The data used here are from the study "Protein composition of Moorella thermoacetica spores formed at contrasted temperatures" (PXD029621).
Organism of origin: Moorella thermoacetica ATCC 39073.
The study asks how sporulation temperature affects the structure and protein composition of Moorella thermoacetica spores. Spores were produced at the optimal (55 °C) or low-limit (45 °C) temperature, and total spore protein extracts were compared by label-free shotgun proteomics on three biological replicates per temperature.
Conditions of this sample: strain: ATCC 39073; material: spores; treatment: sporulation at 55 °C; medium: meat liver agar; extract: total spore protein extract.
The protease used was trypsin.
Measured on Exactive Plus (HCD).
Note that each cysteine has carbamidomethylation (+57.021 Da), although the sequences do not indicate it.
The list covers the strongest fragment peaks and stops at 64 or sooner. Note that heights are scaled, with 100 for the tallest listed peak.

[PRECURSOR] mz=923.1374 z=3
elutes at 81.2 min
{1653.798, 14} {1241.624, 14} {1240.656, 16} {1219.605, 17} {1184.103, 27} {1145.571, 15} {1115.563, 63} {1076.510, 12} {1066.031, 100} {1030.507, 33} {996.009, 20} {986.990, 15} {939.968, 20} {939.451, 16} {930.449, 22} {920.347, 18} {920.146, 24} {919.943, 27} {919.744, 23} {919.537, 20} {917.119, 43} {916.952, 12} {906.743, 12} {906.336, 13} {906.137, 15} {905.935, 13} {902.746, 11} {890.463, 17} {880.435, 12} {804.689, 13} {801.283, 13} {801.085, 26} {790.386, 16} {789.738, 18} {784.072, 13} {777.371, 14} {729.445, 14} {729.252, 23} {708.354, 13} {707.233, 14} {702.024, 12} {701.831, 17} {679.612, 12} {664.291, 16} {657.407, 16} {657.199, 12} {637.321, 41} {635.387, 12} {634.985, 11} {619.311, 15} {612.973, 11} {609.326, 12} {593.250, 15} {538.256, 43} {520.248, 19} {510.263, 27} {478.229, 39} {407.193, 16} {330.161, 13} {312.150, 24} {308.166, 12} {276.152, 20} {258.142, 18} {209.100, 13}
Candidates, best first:
1. ESIAHVASIAANEREIGELIADAMEK: near certain
Modifications: none | Chemical formula: C117H195N33O42S | Precursor mass error: +1.6 ppm | Explained intensity: 60% | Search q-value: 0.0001 | Precursor neutral mass: 2766.390 Da | Stretches of unproven order: E1-I3, A10-I16, E25-K26
Peak labels: 209.100 -> int. AH | 258.142 -> y2-H2O | 276.152 -> y2 | 308.166 -> int. AHV | 312.150 -> b3-H2O | 330.161 -> b3 | 407.193 -> y3 | 478.229 -> y4 | 510.263 -> y9²⁺ | 520.248 -> b5-H2O | 538.256 -> b5 | 593.250 -> y5 | 609.326 -> a6 | 619.311 -> b6-H2O | 637.321 -> b6 | 664.291 -> y6 | 708.354 -> b7 | 777.371 -> y7 | 890.463 -> y8 | 917.119 -> p-H2O³⁺ | 930.449 -> y17²⁺ | 939.451 -> b18²⁺ | 986.990 -> y18²⁺ | 996.009 -> b19²⁺ | 1030.507 -> y19²⁺ | 1066.031 -> y20²⁺ | 1076.510 -> y10 | 1115.563 -> y21²⁺ | 1145.571 -> b22²⁺ | 1184.103 -> y22²⁺ | 1219.605 -> y23²⁺